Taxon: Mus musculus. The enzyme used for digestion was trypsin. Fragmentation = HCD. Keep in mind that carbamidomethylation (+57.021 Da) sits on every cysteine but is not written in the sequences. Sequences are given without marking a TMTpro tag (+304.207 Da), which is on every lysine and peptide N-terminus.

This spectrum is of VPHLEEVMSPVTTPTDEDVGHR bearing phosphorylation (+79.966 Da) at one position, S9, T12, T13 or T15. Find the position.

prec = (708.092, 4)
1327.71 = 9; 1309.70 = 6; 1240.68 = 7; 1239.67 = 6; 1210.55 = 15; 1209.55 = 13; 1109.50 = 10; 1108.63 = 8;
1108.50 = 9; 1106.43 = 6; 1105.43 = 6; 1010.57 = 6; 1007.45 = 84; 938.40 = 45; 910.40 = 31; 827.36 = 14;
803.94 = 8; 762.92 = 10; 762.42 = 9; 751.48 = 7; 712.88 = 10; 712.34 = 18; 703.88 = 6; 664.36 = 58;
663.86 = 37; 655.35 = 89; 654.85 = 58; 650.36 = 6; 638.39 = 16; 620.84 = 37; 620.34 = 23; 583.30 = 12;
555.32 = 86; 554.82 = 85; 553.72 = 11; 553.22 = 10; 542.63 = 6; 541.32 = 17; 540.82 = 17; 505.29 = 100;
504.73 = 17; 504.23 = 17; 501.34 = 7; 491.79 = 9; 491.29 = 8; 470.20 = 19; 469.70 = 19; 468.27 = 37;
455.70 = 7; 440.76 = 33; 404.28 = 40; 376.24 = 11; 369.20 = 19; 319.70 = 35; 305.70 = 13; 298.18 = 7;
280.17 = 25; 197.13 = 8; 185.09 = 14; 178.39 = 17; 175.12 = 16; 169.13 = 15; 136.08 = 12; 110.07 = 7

The location is T15: VPHLEEVMSPVTTPT[Phospho]DEDVGHR. Looking at y9(2+) at 553.22 and y9 at 1105.43, the match is with T15, not with T13. A modification at T15 accounts for y9(2+) at 553.22 and y9 at 1105.43, whereas one at T12 does not. A modification at T15 accounts for y9(2+) at 553.22, b9(2+) at 663.86 and y9 at 1105.43, whereas one at S9 does not.

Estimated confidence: very high
What each peak is:
y1	175.12
y3	369.20
y4	468.27
y5	583.30
y6	712.34
y7	827.36
y9	1105.43
y9(2+)	553.22
b1	404.28
b2	501.34
b3	638.39
b3(2+)	319.70
b4	751.48
b4(2+)	376.24
b5(2+)	440.76
b6(2+)	505.29
b7	1108.63
b7(2+)	554.82
b8	1239.67
b8(2+)	620.34
b9(2+)	663.86
y8-H3PO4	910.40
y8-H3PO4(2+)	455.70
y9-H3PO4	1007.45
y9-H3PO4(2+)	504.23
y10-H3PO4	1108.50
y11-H3PO4	1209.55
b9-H2O(2+)	654.85
int PV-CO	169.13
int SP	185.09
int PV	197.13
int PVT-H2O	280.17
int PVT	298.18
imm. H	110.07
y9-H3PO4(2+) iso1	504.73
y9(2+) iso1	553.72
b7(2+) iso1	555.32
b9-H2O(2+) iso1	655.35
b9(2+) iso1	664.36
y9 iso1	1106.43
y10-H3PO4 iso1	1109.50
y11-H3PO4 iso1	1210.55
b8 iso1	1240.68